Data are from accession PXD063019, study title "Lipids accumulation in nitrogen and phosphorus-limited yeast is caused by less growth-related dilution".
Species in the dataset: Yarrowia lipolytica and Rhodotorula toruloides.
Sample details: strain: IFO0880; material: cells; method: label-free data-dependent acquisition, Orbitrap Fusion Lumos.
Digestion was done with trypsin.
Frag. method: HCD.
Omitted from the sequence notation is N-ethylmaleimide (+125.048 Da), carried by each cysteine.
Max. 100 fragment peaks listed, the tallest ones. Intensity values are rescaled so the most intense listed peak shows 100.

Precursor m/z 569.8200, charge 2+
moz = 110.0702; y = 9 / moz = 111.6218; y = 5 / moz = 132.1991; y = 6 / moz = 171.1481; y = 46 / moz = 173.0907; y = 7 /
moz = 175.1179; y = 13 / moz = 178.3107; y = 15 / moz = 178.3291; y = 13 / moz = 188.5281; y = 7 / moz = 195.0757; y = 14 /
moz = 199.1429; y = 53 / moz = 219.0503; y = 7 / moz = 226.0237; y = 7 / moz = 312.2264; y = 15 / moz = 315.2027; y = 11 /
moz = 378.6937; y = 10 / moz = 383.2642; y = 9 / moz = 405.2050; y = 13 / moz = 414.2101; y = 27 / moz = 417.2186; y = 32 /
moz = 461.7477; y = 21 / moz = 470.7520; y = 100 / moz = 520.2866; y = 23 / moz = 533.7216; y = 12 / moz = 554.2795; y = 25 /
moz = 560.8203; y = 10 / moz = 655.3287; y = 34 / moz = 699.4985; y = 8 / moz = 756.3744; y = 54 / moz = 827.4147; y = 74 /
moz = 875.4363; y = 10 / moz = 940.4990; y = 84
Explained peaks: 175.1179: y1; 417.2186: y5; 554.2795: y6; 655.3287: y7; 756.3744: y8; 378.6937: y8++; 827.4147: y9; 414.2101: y9++; 940.4990: y10; 470.7520: y10++; 520.2866: y11++; 199.1429: b2; 312.2264: b3; 383.2642: b4; 405.2050: y9-H2O++; 461.7477: y10-H2O++; 171.1481: a2; 560.8203: parent-H2O++; 173.0907: internal-AT; 110.0702: immonium H
Sequence: VVLATTHGAGGR, secure, 99%
Chemical formula: C48H83N17O15 | Monoisotopic mass: 1137.6255 Da | Intensity explained: 85% | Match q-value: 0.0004 | Precursor neutral mass: 1137.625 Da | Residues the ladder does not order: G8-G11